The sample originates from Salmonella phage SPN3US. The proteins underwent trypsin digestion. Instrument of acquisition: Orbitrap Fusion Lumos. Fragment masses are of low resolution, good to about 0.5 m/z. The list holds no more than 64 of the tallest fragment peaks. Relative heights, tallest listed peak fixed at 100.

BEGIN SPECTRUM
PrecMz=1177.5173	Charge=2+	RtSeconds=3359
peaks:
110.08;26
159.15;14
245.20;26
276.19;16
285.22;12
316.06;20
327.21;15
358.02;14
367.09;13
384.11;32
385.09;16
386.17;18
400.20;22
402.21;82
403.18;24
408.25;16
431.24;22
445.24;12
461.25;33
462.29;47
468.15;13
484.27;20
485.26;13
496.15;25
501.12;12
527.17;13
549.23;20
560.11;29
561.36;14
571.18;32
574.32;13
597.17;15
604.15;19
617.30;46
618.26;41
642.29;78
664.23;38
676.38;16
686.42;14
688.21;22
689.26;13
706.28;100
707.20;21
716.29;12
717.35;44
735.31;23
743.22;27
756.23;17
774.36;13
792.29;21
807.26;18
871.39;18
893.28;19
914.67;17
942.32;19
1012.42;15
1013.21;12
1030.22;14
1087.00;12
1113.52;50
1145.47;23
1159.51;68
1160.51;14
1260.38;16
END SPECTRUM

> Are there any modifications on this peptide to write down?
Yes. On the peptide: oxidation on M17.

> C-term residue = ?
Lysine (K)

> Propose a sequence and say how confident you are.
YTHFDAGTHGFNAQTPM(ox)WEK (prob. 99%)

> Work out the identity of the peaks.
276.19: y2+, 462.29: y3+, 706.28: y5+, 807.26: y6+, 402.21: b3+, 549.23: b4+, 664.23: b5+, 735.31: b6+, 792.29: b7+, 893.28: b8+, 445.24: y3-NH3+, 384.11: b3-H2O+, 717.35: b6-H2O+, 774.36: b7-H2O+, 1012.42: b9-H2O+, 110.08: immonium H, 159.15: immonium W, 403.18: b3+ M+1, 707.20: y5+ M+1

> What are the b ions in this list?
b3, b4, b5, b6, b7 and b8.